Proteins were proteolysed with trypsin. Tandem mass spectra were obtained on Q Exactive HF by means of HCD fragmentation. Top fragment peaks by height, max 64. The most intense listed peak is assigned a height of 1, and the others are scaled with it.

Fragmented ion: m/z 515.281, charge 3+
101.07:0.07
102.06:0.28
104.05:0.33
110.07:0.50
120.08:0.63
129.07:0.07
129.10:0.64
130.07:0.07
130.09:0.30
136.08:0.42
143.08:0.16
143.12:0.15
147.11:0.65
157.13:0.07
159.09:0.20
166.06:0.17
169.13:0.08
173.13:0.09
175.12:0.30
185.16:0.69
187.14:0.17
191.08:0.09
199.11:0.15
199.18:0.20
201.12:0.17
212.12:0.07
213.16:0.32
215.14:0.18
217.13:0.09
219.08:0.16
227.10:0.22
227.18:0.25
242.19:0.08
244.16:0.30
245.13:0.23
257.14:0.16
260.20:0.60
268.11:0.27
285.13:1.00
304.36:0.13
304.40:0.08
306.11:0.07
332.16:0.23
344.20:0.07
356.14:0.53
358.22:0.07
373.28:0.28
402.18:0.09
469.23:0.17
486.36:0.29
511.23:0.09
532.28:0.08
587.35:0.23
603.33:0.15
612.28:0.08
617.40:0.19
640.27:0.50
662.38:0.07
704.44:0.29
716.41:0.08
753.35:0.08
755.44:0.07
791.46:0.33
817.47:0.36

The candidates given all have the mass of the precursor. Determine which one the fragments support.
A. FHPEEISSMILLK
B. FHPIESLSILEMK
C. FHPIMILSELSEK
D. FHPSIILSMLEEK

Answer: A

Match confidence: 90%
Annotated peaks:
- 102.06: imm(E)
- 104.05: imm(M)
- 110.07: imm(H)
- 120.08: imm(F)
- 129.10: y1-H2O
- 130.09: y1-NH3
- 147.11: y1
- 173.13: internal IS-CO
- 187.14: y3++
- 191.08: internal SM-CO
- 199.11: internal PE-CO
- 199.18: internal IL-CO
- 201.12: internal IS
- 217.13: internal MI-CO
- 219.08: internal SM
- 227.10: internal PE
- 227.18: internal IL
- 242.19: y2-H2O
- 245.13: internal MI
- 257.14: a2
- 260.20: y2
- 285.13: b2
- 306.11: internal SSM
- 332.16: internal SMI
- 356.14: internal PEE
- 358.22: internal MIL
- 373.28: y3
- 469.23: internal PEEI
- 486.36: y4
- 511.23: b4
- 612.28: a5
- 617.40: y5
- 640.27: b5
- 704.44: y6
- 753.35: b6
- 791.46: y7